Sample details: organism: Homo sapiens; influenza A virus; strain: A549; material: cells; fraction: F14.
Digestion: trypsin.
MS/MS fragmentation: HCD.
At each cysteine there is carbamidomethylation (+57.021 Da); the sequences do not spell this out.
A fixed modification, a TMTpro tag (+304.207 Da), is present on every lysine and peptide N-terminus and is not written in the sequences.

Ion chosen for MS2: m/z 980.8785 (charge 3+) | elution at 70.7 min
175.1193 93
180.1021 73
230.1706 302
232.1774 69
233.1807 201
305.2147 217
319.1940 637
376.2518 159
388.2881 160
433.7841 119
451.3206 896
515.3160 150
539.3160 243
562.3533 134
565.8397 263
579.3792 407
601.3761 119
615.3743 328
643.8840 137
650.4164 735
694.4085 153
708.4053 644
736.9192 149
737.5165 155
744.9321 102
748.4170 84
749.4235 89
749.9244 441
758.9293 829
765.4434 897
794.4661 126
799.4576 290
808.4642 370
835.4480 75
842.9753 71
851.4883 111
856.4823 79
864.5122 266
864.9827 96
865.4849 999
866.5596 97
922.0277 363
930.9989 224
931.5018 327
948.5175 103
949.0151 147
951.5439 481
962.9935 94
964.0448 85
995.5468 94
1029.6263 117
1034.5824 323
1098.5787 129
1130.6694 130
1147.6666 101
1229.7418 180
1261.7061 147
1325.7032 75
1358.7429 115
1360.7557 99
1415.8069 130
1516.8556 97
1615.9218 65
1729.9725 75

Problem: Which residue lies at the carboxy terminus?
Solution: Lysine, written K.

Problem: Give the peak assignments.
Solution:
865.4849  b10++
765.4434  y4+
451.3206  y1+
758.9293  b8++
650.4164  y3+
708.4053  b7++
951.5439  y6+
749.9244  b8-H2O++
579.3792  y2+
808.4642  b9++
922.0277  b11++
615.3743  b5++
1034.5824  y7-CH4SO+
799.4576  b9-H2O++
864.5122  y5+
565.8397  b4++
305.2147  cleaved tag
1229.7418  b5+
737.5165  b1+
515.3160  b3++
1261.7061  y9-CH4SO+
643.8840  b6++
562.3533  y2-NH3+
1415.8069  b7+
1130.6694  b4+
1098.5787  y7+
433.7841  b2++
1029.6263  b3+
1147.6666  y8-CH4SO+
866.5596  b2+
1516.8556  b8+
995.5468  b12++
748.4170  y4-NH3+
856.4823  b10-H2O++
1729.9725  b10+
1325.7032  y9+
1615.9218  b9+

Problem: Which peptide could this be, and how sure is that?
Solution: KEYTVGETVNLM[+15.9949]SVDAQK
Confidence: 99%
Alternatives: n/a

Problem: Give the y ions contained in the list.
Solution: y1, y2, y3, y4, y5, y6, y7 and y9.

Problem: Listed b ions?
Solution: b1, b2, b3, b4, b5, b6, b7, b8, b9, b10, b11 and b12.